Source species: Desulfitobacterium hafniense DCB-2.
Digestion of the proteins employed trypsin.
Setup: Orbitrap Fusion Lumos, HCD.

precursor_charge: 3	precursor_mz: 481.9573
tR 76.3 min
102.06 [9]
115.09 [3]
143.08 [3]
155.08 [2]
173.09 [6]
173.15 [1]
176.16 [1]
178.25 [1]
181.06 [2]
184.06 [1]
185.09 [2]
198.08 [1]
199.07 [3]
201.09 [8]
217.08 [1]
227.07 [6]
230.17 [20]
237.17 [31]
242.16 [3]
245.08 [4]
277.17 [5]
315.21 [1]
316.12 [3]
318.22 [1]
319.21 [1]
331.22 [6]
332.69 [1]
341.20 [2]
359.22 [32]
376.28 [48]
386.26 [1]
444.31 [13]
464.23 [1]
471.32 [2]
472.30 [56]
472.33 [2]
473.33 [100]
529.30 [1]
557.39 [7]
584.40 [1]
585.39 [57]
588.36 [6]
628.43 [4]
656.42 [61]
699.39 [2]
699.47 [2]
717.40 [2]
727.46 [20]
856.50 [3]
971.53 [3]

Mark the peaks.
{"376.28": "y1", "473.33": "y2", "237.17": "y2++", "588.36": "y3", "717.40": "y4", "359.22": "b1", "472.30": "b2", "585.39": "b3", "656.42": "b4", "727.46": "b5", "856.50": "b6", "971.53": "b7", "699.39": "y4-H2O", "331.22": "a1", "444.31": "a2", "557.39": "a3", "628.43": "a4", "699.47": "a5", "115.09": "int(AA-CO)", "143.08": "int(AA)", "173.09": "int(AE-CO)", "201.09": "int(AE)", "217.08": "int(ED-CO)", "227.07": "int(ED-H2O)", "245.08": "int(ED)", "316.12": "int(AED)", "102.06": "imm E", "230.17": "cleaved tag"}

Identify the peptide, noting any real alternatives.
* [TMT6plex]-EIIAAEDPK[TMT6plex]	almost certain